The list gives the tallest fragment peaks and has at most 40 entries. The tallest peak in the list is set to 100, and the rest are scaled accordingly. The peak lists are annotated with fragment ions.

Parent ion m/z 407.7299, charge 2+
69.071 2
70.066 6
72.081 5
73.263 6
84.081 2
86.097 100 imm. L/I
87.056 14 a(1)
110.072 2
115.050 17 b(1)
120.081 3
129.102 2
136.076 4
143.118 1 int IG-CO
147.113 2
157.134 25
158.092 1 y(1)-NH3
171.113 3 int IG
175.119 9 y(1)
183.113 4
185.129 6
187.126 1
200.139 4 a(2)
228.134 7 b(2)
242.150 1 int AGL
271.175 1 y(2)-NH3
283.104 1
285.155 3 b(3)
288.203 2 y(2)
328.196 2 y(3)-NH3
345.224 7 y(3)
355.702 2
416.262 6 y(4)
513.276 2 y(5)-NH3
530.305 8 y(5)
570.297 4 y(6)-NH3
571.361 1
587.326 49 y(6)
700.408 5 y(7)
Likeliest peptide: [Carbamyl]-AIGNAGLR
How sure: fairly high, 90%
PTMs: carbamylation on the N-terminus | Monoisotopic mass: 813.4457 Da | Error: -0.6 ppm | Share of listed intensity explained: 77% | Backbone bonds with an ion: 7 of 7 | Protein: Vitellogenin (NEMVEDRAFT_v1g205229, A7S177) | Position in protein: 569-576 | Organism: Nematostella vectensis

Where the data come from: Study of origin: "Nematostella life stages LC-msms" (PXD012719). The sample derives from Nematostella vectensis. The digest was prepared with trypsin. The measurements were made on Q Exactive. Note that fragments of known charge are reported as if singly charged.